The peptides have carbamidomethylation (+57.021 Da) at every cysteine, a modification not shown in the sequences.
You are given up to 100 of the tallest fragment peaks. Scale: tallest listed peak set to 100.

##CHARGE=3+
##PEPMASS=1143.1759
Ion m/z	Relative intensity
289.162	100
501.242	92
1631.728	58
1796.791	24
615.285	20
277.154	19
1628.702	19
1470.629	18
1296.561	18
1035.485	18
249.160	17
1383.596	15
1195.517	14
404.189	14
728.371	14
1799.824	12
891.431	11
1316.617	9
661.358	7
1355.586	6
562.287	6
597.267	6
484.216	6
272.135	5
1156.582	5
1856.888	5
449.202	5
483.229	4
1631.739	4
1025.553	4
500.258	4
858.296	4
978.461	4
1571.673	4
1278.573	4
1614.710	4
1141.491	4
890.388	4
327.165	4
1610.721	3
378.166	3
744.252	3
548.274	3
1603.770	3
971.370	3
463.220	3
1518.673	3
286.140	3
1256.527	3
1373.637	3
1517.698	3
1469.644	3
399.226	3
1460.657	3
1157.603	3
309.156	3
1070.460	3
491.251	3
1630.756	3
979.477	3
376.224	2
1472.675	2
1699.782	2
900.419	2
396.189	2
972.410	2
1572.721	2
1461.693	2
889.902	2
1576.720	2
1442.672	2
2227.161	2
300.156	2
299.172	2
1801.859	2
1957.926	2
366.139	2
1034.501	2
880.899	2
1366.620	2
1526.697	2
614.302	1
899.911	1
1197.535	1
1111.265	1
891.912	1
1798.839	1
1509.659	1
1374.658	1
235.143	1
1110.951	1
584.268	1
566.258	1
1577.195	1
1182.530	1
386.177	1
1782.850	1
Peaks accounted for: 249.160 = a2; 272.135 = y2-17; 277.154 = b2; 286.140 = internal-VDA; 289.162 = y2; 327.165 = internal-PAGT; 376.224 = b3; 378.166 = internal-YVD; 386.177 = y3-18; 399.226 = internal-DAVI; 404.189 = y3; 449.202 = internal-YVDA; 483.229 = y4-18; 484.216 = y4-17; 491.251 = b4; 501.242 = y4; 562.287 = b5; 615.285 = y5; 661.358 = b6; 728.371 = y6; 889.902 = y17-18^2; 890.388 = y17-17^2; 891.431 = y7; 900.419 = b17^2; 978.461 = y8; 1025.553 = b9; 1035.485 = y9; 1156.582 = b10; 1195.517 = y10; 1296.561 = y11; 1316.617 = b11; 1373.637 = b12; 1383.596 = y12; 1460.657 = b13; 1470.629 = y13; 1517.698 = b14; 1571.673 = y14; 1614.710 = b15-17; 1628.702 = y15; 1631.728 = b15; 1796.791 = y17; 1799.824 = b17
Suggested sequence: IYVDAVINHMCGSGNPAGTSSTCGSYLNPN(+0.98)NR
Confidence in the match: 0.98
Modifications: deamidation on N30; Calculated monoisotopic mass: 3426.5027 Da; Matched intensity: 81%; Backbone bonds with an ion: 26 of 31

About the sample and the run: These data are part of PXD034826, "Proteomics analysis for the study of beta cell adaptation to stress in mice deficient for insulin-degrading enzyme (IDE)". The sample derives from Mus musculus. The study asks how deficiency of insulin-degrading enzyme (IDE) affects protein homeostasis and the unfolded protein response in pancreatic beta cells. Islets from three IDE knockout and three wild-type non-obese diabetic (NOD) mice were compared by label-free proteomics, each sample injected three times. Experimental condition: strain: NOD; material: pancreatic islets. Digest: trypsin. The experiment used timsTOF as its mass spectrometer. Multiply charged fragments may be listed at their singly charged m/z, since the data were charge-deconvoluted.